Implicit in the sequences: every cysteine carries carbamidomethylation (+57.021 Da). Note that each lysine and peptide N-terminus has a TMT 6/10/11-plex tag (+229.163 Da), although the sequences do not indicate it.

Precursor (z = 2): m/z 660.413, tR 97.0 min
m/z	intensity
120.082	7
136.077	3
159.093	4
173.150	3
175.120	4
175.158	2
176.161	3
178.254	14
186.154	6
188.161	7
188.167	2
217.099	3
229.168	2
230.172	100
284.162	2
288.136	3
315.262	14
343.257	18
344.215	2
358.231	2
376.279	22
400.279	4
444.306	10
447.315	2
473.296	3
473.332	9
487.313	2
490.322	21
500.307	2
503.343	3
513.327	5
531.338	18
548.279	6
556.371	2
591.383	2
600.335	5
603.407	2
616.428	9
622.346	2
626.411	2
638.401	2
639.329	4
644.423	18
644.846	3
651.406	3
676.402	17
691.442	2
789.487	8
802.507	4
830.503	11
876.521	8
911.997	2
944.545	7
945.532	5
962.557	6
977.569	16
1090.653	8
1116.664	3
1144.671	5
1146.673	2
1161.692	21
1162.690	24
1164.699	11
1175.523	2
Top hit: LTSLWNK
Estimated confidence: 0.99
Lower-ranked matches: -
Modifications: only the fixed ones; Elemental formula: C56[13C]8H104N12[15N]2O15; Monoisotopic mass: 1318.8015 Da; Share of listed intensity explained: 61%; Protein: GTPase HflX (hflX, B8FWD8); Position in protein: 43-49; Species: Desulfitobacterium hafniense; Measured neutral mass: 1318.811 Da
Peaks accounted for: 376.279: y1 +K, 490.322: y2 +N, 676.402: y3 +W, 789.487: y4 +L, 876.521: y5 +S, 977.569: y6 +T, 343.257: b1 +L, 444.306: b2 +T, 531.338: b3 +S, 644.423: b4 +L, 830.503: b5 +W, 944.545: b6 +N, 473.296: y2-NH3, 513.327: b3-H2O, 626.411: b4-H2O, 315.262: a1, 503.343: a3, 616.428: a4, 802.507: a5, 651.406: parent-H2O^2+, 159.093: W immonium, 230.172: tag ion

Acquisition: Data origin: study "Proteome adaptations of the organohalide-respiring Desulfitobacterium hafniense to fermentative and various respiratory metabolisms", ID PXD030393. organism=Desulfitobacterium hafniense DCB-2. Digest: trypsin. Mass spectrometer Orbitrap Fusion Lumos, fragmentation HCD.